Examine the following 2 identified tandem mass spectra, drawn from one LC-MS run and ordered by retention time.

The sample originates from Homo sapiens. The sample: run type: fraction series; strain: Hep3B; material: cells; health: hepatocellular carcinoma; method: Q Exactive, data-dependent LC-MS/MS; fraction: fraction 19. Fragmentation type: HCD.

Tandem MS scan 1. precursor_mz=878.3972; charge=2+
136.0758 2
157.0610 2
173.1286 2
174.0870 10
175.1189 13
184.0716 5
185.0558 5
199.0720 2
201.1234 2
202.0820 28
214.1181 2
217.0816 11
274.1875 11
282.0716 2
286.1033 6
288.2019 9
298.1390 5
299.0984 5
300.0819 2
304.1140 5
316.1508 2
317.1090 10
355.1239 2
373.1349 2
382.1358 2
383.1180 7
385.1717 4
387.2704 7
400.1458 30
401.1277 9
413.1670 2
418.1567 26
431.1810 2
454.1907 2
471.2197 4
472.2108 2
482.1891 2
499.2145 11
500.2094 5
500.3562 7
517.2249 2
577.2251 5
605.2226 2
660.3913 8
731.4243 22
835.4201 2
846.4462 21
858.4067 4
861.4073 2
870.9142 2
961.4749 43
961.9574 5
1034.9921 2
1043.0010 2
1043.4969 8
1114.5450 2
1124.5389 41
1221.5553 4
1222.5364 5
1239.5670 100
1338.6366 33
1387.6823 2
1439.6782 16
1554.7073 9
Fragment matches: imm(Y) (136.0758); internal TV-CO (173.1286); a2 (174.0870); y1 (175.1189); b2-H2O (184.0716); b2-NH3 (185.0558); internal DT-H2O (199.0720); internal TV (201.1234); b2 (202.0820); internal DT (217.0816); y2 (274.1875); internal SDT-H2O (286.1033); internal DTV-H2O (298.1390); b3-H2O (299.0984); b3-NH3 (300.0819); internal SDT (304.1140); internal DTV (316.1508); b3 (317.1090); y3 (387.2704); b4-H2O (400.1458); b4-NH3 (401.1277); b4 (418.1567); b5-H2O (499.2145); y4 (500.3562); b5 (517.2249); y5 (660.3913); y6 (731.4243); y7 (846.4462); y8 (961.4749); y9 (1124.5389); y10-H2O (1221.5553); y10-NH3 (1222.5364); y10 (1239.5670); y11 (1338.6366); y12 (1439.6782); y13 (1554.7073)
Leading candidate: NSDTVDYDDAC[Carbamidomethyl]LIVR [99%]
Calculated mass: 1754.7781 Da | Neutral mass: 1754.780 Da | Order not fixed by the main ion series: N1-S2

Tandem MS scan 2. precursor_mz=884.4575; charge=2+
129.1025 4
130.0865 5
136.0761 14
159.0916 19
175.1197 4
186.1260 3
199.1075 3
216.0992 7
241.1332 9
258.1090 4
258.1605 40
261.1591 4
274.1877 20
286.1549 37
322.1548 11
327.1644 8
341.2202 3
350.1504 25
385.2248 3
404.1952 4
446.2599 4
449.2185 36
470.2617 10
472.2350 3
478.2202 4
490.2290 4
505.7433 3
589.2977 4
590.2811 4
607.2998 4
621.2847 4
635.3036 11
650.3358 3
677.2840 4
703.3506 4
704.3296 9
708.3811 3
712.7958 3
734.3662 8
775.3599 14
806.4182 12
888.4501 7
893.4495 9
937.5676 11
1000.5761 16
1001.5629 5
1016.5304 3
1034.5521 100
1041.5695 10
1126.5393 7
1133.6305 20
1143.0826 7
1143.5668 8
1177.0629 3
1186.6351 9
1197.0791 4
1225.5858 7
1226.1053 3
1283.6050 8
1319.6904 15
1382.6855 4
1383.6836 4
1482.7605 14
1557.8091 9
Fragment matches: y1-H2O (129.1025); y1-NH3 (130.0865); imm(Y) (136.0761); imm(W) (159.0916); internal PT (199.1075); a2 (258.1605); b2 (286.1549); internal YW-CO (322.1548); internal PTQ (327.1644); internal YW (350.1504); y4 (446.2599); b3 (449.2185); internal PTQY (490.2290); internal PTQYV (589.2977); a4 (607.2998); b4 (635.3036); internal PTQYVD (704.3296); b5 (734.3662); y9-H2O (1016.5304); y9 (1034.5521); y10 (1133.6305); y11 (1319.6904); y12 (1482.7605)
Leading candidate: WVYWVPTQYVDAIK [90%]
Calculated mass: 1766.9032 Da | Neutral mass: 1766.900 Da | Order not fixed by the main ion series: W1-V2, P6-V10, D11-K14